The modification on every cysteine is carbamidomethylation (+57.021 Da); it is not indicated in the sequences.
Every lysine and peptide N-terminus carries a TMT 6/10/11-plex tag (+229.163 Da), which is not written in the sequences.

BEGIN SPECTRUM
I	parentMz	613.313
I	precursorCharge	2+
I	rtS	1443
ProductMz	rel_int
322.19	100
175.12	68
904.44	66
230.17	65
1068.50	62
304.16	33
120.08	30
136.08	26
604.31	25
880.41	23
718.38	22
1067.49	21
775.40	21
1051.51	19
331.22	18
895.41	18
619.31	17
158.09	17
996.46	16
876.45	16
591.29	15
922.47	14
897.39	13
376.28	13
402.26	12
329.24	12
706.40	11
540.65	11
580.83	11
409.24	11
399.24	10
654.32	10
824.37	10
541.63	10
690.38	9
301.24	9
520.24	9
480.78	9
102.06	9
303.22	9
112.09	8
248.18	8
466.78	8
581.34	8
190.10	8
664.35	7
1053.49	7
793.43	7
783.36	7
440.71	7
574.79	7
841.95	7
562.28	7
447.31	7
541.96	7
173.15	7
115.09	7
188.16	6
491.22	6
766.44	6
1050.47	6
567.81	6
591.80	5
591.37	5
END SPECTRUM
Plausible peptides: {"TACGVGEFR": "99%"}
Matched intensity: 57%; Backbone bonds with an ion: 8 of 8; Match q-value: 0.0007; Organism: Mus musculus; Measured neutral mass: 1224.611 Da; Order not shown by the fragments: none
Peak annotations: immonium E = 102.06; immonium R-NH3 = 112.09; immonium F = 120.08; y1-NH3 = 158.09; y1 = 175.12; whole tag = 230.17; a1 = 303.22; y5++ = 304.16; y2 = 322.19; b1 = 331.22; b2 = 402.26; y4-NH3 = 491.22; b3 = 562.28; parent-H2O++ = 604.31; b4 = 619.31; y6 = 664.35; a5 = 690.38; b5 = 718.38; b6 = 775.40; y7 = 824.37; a7 = 876.45; y8 = 895.41; b7 = 904.44; b8 = 1051.51

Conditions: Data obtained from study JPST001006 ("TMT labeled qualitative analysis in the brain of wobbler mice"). The sample under study is from Mus musculus. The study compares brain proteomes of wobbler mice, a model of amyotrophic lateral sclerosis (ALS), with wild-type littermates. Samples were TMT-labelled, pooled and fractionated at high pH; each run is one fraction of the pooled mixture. Experimental condition: material: brain; tmt mix: wobbler and wild type; fraction: 5. Proteolysis was carried out with trypsin. Acquisition was done on Q Exactive.